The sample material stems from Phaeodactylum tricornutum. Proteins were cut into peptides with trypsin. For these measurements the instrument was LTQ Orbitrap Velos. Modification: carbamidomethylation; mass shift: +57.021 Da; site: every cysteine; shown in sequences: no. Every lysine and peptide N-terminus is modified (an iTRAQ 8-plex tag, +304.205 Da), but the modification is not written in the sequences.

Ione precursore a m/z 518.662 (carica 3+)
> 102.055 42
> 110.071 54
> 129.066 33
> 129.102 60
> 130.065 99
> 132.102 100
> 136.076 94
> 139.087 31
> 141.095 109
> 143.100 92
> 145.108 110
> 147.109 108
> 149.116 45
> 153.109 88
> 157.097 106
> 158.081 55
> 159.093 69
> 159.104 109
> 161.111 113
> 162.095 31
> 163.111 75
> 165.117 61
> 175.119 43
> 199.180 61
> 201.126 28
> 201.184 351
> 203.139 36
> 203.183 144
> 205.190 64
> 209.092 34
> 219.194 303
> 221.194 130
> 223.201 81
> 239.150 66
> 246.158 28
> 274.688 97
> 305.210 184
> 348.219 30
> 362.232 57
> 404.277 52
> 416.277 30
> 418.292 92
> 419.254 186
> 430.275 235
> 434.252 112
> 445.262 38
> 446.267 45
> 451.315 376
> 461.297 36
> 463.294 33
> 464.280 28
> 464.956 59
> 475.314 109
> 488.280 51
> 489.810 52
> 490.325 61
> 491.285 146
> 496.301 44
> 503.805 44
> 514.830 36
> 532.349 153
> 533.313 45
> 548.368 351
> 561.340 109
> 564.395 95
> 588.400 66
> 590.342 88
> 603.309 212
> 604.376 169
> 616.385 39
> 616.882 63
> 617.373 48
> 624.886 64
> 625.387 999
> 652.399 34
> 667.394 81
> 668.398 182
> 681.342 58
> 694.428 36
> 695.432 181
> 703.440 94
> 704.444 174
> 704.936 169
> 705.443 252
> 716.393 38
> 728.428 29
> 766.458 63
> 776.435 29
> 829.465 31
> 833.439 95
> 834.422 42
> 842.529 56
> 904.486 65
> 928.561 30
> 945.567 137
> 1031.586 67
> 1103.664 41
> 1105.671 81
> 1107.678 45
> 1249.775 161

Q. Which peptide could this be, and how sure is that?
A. WIVRFPK [0.99]

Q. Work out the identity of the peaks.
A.
ion	m/z
imm. W	159.093
y2++	274.688
whole tag	305.210
y3++	348.219
b4++	430.275
y1	451.315
a1	463.294
b1	491.285
b5++	503.805
y6++	532.349
y2	548.368
b2	604.376
y3	695.432
b3	703.440
b4-NH3	842.529
b6	1103.664

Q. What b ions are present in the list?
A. b1, b2, b3, b4, b5 and b6.